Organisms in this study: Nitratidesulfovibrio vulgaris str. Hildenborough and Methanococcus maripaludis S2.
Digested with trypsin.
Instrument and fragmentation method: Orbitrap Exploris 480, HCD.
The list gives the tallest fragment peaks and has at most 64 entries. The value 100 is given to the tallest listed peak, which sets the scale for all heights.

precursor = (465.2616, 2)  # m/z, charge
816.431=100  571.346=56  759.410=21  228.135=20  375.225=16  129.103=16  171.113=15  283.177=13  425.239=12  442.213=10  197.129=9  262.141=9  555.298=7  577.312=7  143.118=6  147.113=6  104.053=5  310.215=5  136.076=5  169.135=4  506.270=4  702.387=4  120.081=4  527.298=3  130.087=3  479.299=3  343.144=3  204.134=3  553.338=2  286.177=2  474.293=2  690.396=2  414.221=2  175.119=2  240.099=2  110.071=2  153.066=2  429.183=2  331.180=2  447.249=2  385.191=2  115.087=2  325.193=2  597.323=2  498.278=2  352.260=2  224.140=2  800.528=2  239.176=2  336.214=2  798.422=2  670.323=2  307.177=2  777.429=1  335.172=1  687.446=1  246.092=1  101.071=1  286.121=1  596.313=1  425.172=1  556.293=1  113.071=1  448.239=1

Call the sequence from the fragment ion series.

The precursor ion (m/z 465.2616, charge 2+) has a neutral mass of 928.509 Da.

y series, reading in from the C-terminus, initial value water plus a proton (19.018):
y1 147.113: +128.095 = K
y2 262.141: +115.028 = D
y3 375.225: +113.084 = L/I
y4 474.293: +99.068 = V
y5 571.346: +97.053 = P
y6 702.387: +131.041 = M
y7 759.410: +57.023 = G
y8 816.431: +57.021 = G
From the final y ion to the whole peptide (MH+): 113.08 = L/I

The b series goes from the N-terminus, and its starting value is a proton (1.007):
b2 171.113: +170.106 = a gap that fits A + V, or G + L/I (order open)
b3 228.135: +57.022 = G
b? 555.298: +327.163 = an unread stretch
Last b ion to MH+ minus water: 356.21 = an unread stretch

The match is the peptide IGGMPVIDK. Its calculated mass is 928.505 Da. The masses do not tell L from I, so that choice is not read from the ladders.

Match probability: 99%
Peak labels: 147.113 y1 | 262.141 y2 | 375.225 y3 | 474.293 y4 | 571.346 y5 | 286.177 y5++ | 702.387 y6 | 759.410 y7 | 816.431 y8 | 171.113 b2 | 228.135 b3 | 555.298 b6 | 129.103 y1-H2O | 130.087 y1-NH3 | 553.338 y5-H2O | 798.422 y8-H2O | 143.118 a2 | 169.135 internal PV-CO | 197.129 internal PV | 246.092 internal GGM | 286.121 internal GMP | 310.215 internal PVI | 343.144 internal GGMP | 385.191 internal GMPV | 425.239 internal PVID | 104.053 Imm-M